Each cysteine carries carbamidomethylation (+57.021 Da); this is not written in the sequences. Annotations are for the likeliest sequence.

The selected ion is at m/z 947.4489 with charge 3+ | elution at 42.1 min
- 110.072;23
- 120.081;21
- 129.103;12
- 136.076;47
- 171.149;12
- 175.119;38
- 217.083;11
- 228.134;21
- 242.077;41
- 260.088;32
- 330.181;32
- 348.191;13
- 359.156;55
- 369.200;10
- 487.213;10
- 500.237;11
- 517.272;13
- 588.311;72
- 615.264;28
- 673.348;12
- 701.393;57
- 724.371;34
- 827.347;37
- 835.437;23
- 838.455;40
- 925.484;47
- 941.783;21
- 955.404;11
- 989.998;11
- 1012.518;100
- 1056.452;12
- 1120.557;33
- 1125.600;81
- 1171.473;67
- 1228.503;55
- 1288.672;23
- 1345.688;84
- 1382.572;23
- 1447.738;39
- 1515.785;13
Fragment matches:
mz,ion
175.119,y1 +R
517.272,y4 +NVE
588.311,y5 +A
701.393,y6 +I
838.455,y7 +H
925.484,y8 +S
1012.518,y9 +S
1125.600,y10 +L
1288.672,y11 +Y
1345.688,y12 +G
673.348,y12²⁺
1515.785,y14 +GL
835.437,y16²⁺ +GP
500.237,b3 +(carb)-NWR
615.264,b4 +D
827.347,b6 +PD
955.404,b7 +Q
1056.452,b8 +T
1171.473,b9 +D
1228.503,b10 +G
1382.572,b12 +PG
941.783,prec-NH3³⁺
217.083,int(TD)
228.134,int(GLG)
110.072,immonium H
136.076,immonium Y
Peptide call: (carb)-NWRDPDQTDGPGLGYLSSHIANVER (good, 85%)
Chemical formula: C121H182N38O42
Intensity explained: 73%
Bond coverage: 19 of 24
Taxon: Mus musculus
Precursor neutral mass: 2839.325 Da
Residues the ladder does not order: N1-R3, P5-D6, N22-E24

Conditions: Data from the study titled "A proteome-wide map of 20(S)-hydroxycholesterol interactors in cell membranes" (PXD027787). The origin of the sample is Mus musculus. Sample conditions: strain: NIH3T3; material: cell lysate; extract: biotinylated 20(S)-hydroxycholesterol probe pulldown. Digestion: trypsin. Fragmentation by HCD.